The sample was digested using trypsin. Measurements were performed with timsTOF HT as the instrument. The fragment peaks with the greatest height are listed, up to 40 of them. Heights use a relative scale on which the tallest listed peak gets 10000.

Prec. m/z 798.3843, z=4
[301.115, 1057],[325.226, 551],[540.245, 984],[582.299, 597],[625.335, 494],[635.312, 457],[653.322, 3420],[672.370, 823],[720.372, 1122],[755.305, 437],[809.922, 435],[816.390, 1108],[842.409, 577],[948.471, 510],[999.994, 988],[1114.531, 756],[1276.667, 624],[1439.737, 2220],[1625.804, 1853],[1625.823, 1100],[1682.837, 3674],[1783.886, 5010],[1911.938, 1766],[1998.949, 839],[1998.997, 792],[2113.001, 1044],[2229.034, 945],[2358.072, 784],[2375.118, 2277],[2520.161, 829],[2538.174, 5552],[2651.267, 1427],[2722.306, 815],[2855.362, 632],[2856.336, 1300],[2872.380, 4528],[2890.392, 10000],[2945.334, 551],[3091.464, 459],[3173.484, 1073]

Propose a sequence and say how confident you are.
GGGEPAAIYFDNSQTGWYLGM(+15.99)DKDGQLKR, confident

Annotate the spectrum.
{"y(25)": 2890.392, "y(21)": 2538.174, "y(15)": 1783.886, "y(25)-18": 2872.380, "y(14)": 1682.837, "b(8)": 653.322, "y(20)": 2375.118, "y(12)": 1439.737, "y(13)": 1625.804, "y(16)": 1911.938, "y(22)": 2651.267, "y(12)^2+": 720.372, "b(9)": 816.390, "b(4)": 301.115, "y(18)": 2113.001, "y(17)^2+": 999.994, "b(7)": 540.245, "y(21)-18": 2520.161, "y(23)": 2722.306, "y(20)-17": 2358.072, "y(19)^2+": 1114.531, "y(11)": 1276.667, "y(10)^2+": 582.299, "a(8)": 625.335, "b(8)-18": 635.312}

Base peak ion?
The signal at m/z 2890.392 is annotated y(25): the last 25 residues (PAAIYFDNSQTGWYLGMDKDGQLKR), charge 1+.

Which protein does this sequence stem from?
Tail fiber protein (A0AB39AI84, Pseudomonas phage), residues 592 to 620.